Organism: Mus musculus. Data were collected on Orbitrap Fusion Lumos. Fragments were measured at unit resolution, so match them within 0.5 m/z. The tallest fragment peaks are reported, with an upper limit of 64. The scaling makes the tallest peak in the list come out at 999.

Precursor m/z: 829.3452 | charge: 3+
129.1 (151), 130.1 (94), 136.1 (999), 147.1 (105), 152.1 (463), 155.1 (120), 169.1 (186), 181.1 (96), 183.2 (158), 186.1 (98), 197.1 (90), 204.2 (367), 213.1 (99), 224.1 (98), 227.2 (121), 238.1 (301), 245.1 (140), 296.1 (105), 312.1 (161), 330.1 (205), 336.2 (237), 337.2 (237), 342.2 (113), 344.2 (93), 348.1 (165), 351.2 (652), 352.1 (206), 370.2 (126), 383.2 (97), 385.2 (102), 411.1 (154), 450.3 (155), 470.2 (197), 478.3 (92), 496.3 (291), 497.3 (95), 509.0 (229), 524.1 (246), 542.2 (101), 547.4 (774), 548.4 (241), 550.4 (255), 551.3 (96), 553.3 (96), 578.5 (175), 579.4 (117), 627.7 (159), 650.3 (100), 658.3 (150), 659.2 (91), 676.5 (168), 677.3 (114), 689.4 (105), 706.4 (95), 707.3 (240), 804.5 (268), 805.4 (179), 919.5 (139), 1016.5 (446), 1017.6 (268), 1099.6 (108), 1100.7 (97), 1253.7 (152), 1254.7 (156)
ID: EDSPLGS[Phospho]PGSQPGT[Phospho]PDEQPVFGK, probability 70%; alternatively EDSPLGSPGS[Phospho]QPGT[Phospho]PDEQPVFGK, probability 15%; alternatively EDS[Phospho]PLGSPGSQPGT[Phospho]PDEQPVFGK, probability 10%
Positional isomers that this scan does not fully resolve.
From protein: Ermin (Ermn, Q5EBJ4)
Precursor neutral mass: 2485.014 Da
Assigned peaks under the best match:
ion	m/z
y1	147.1
y2	204.2
y3	351.2
y4	450.3
y5	547.4
y7	804.5
y8	919.5
y9	1016.5
y9²⁺	509.0
y12²⁺	676.5
b2	245.1
y1-H2O	129.1
y2-H2O	186.1
y10-H3PO4	1099.6
b2-H2O	227.2
b4-H2O	411.1
y11²⁺ or y12-H3PO4²⁺	627.7
y3+i	352.1
y5+i	548.4
y7+i	805.4
y9+i	1017.6